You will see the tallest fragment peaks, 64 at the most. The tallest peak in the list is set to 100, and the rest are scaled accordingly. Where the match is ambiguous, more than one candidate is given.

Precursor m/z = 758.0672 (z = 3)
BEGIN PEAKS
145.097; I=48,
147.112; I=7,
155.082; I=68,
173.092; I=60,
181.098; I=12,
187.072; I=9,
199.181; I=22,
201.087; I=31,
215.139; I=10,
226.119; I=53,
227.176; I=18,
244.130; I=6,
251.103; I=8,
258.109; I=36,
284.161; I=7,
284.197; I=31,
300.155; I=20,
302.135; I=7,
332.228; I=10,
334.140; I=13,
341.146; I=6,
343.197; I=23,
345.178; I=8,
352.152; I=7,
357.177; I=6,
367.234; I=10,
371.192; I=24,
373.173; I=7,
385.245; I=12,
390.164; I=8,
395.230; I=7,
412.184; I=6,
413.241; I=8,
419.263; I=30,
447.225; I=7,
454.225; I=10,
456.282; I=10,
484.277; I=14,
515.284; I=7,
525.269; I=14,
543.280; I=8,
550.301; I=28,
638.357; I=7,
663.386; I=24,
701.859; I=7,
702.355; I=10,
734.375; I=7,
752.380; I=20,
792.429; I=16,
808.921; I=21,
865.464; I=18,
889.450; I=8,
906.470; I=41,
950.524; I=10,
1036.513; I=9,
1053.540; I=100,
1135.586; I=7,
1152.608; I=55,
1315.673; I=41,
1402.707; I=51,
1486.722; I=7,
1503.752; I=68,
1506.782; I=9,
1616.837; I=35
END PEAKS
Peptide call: ATAEGLILTSYVFNELMSGKK [secure]
PTMs: none
Formula: C102H166N24O32S
Error: -1.0 ppm
Intensity explained: 89%
Backbone bonds with an ion: 17 of 20
Observed mass: 2271.180 Da
Annotated peaks:
BEGIN PEAKS
145.097; I=48 "a2+",
147.112; I=7 "y1+",
155.082; I=68 "b2-H2O+",
173.092; I=60 "b2+",
181.098; I=12 "none",
187.072; I=9 "internal EG",
199.181; I=22 "internal LI-CO",
201.087; I=31 "internal AE",
215.139; I=10 "internal LT",
226.119; I=53 "b3-H2O+",
227.176; I=18 "internal LI",
244.130; I=6 "b3+",
251.103; I=8 "internal SY",
258.109; I=36 "internal AEG",
284.161; I=7 "none",
284.197; I=31 "internal GLI",
300.155; I=20 "internal EGL",
302.135; I=7 "internal TAE",
332.228; I=10 "y3+",
334.140; I=13 "internal TSY-H2O",
341.146; I=6 "none",
343.197; I=23 "none",
345.178; I=8 "a4+",
352.152; I=7 "internal TSY",
357.177; I=6 "internal NEL",
367.234; I=10 "none",
371.192; I=24 "internal AEGL",
373.173; I=7 "b4+",
385.245; I=12 "none",
390.164; I=8 "none",
395.230; I=7 "none",
412.184; I=6 "b5-H2O+",
413.241; I=8 "internal EGLI",
419.263; I=30 "y4+",
447.225; I=7 "none",
454.225; I=10 "none",
456.282; I=10 "none",
484.277; I=14 "none",
515.284; I=7 "a6+",
525.269; I=14 "b6-H2O+",
543.280; I=8 "b6+",
550.301; I=28 "y5+",
638.357; I=7 "b7-H2O+",
663.386; I=24 "y6+",
701.859; I=7 "y12++",
702.355; I=10 "y12++ iso1",
734.375; I=7 "none",
752.380; I=20 "y13++",
792.429; I=16 "y7+",
808.921; I=21 "y14++",
865.464; I=18 "y15++",
889.450; I=8 "y8-NH3+",
906.470; I=41 "y8+",
950.524; I=10 "y17++",
1036.513; I=9 "y9-NH3+",
1053.540; I=100 "y9+",
1135.586; I=7 "y10-NH3+",
1152.608; I=55 "y10+",
1315.673; I=41 "y11+",
1402.707; I=51 "y12+",
1486.722; I=7 "y13-NH3+",
1503.752; I=68 "y13+",
1506.782; I=9 "none",
1616.837; I=35 "y14+"
END PEAKS

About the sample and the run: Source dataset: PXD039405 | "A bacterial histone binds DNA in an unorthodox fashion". Sample details: organism: Bdellovibrio bacteriovorus; material: cells; extract: whole cell extract; method: Q Exactive, HCD, 120 min gradient. Enzyme: trypsin. Fragmentation type: HCD.